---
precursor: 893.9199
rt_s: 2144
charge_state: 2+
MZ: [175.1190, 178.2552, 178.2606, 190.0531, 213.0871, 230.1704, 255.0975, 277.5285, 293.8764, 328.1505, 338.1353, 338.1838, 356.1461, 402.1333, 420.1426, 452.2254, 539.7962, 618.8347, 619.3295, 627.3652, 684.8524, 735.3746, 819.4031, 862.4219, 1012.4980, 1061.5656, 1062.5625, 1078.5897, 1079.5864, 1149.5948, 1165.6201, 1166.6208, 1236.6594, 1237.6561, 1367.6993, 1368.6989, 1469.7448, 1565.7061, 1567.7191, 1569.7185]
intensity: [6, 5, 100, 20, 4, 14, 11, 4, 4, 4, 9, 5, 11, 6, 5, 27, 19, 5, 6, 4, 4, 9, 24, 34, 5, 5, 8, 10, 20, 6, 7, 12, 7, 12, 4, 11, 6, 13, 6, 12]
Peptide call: (ac)-M(ox)ETMASPGK(tmt)DNYR
Probability correct: 99%
Modifications: acetylation on the N-terminus, oxidation on M1 and a TMT 6/10/11-plex tag on K9
Formula: C71[13C]4H120N19[15N]O26S2
Calculated monoisotopic mass: 1785.8229 Da
Mass error: +1.3 ppm
Matched intensity: 34%
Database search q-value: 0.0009
Protein: Importin subunit alpha (Kpna6, G3H951)
Position in protein: 1-13
Protein's organism: Cricetulus griseus
Neutral mass: 1785.825 Da
Peak assignments: y3 at 452.2254 | b1 at 190.0531 | y7^2 at 539.7962 | tag ion at 230.1704 | b3-CH4SO at 356.1461 | b2-CH4SO at 255.0975 | y7 at 1078.5897 | y9 at 1236.6594 | y8 at 1165.6201 | y1 at 175.1190 | b3-H2O at 402.1333 | b3 at 420.1426 | y7-NH3 at 1061.5656 | y9^2 at 618.8347 | y2 at 338.1838 | int(PGK(tmt)D) at 627.3652 | y10 at 1367.6993

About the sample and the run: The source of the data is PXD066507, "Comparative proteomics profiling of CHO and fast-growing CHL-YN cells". The sample was sourced from Cricetulus griseus. Conditions of this sample: tmt channels: CHO-K1-IgG cells, CHL-YN-IgG cells, lung tissue (triplicates); fraction: 23. The digesting enzyme was trypsin. The measurements used Orbitrap Fusion Lumos as the mass spectrometer and HCD for fragmentation.